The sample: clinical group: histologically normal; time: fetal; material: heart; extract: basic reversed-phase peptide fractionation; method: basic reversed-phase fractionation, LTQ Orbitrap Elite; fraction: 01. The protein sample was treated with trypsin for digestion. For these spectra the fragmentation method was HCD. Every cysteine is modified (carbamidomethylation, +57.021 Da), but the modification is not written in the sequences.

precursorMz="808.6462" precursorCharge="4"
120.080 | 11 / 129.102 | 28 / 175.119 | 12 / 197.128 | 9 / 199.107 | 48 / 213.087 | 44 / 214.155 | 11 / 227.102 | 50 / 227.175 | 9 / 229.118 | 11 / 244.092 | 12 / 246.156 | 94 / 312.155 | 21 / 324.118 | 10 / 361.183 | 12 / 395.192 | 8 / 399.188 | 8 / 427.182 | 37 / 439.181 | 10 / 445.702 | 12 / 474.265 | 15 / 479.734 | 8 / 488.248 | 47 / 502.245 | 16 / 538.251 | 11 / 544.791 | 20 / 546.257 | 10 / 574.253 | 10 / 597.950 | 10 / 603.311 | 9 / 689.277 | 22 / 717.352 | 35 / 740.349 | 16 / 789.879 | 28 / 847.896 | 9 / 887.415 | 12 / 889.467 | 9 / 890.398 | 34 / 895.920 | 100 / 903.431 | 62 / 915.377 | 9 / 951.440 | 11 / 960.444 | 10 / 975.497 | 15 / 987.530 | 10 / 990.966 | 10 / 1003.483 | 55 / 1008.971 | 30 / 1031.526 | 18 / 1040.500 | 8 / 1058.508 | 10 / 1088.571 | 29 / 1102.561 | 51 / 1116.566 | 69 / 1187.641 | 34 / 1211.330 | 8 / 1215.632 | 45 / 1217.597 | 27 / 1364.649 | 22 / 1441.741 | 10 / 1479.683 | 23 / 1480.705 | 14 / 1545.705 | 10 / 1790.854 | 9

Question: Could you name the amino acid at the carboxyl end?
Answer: R = arginine.

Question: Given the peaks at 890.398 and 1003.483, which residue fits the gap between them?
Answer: The separation is 113.085, consistent with leucine or isoleucine (L/I) at residue mass 113.084.

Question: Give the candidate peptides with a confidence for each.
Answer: LDNEFDRLIVPEPDVDFDAKWNELDAR
Confidence in the match: 0.99

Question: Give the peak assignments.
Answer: F immonium = 120.080; y1 = 175.119; internal VP = 197.128; internal PE-CO = 199.107; internal PD = 213.087; internal PE = 227.102; internal LI = 227.175; b2 = 229.118; internal NE = 244.092; y2 = 246.156; internal PDV = 312.155; y3 = 361.183; internal PDVD = 427.182; internal PEPD = 439.181; b7^2+ = 445.702; y4 = 474.265; b8^2+ = 502.245; internal PEPDV = 538.251; internal PDVDF = 574.253; y5 = 603.311; internal PDVDFD = 689.277; y6 = 717.352; y12^2+ = 740.349; y13^2+ = 789.879; y15-NH3^2+ = 887.415; b7 = 890.398; y15^2+ = 895.920; y7 = 903.431; y16-H2O^2+ = 951.440; y16^2+ = 960.444; b8 = 1003.483; y17^2+ = 1008.971; y8 = 1031.526; y18^2+ = 1058.508; a9 = 1088.571; y9 = 1102.561; b9 = 1116.566; a10 = 1187.641; b10 = 1215.632; y10 = 1217.597; y11 = 1364.649; b12 = 1441.741; y12 = 1479.683

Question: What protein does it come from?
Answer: EMILIN-2 (EMILIN2, Q9BXX0), residues 430 to 456.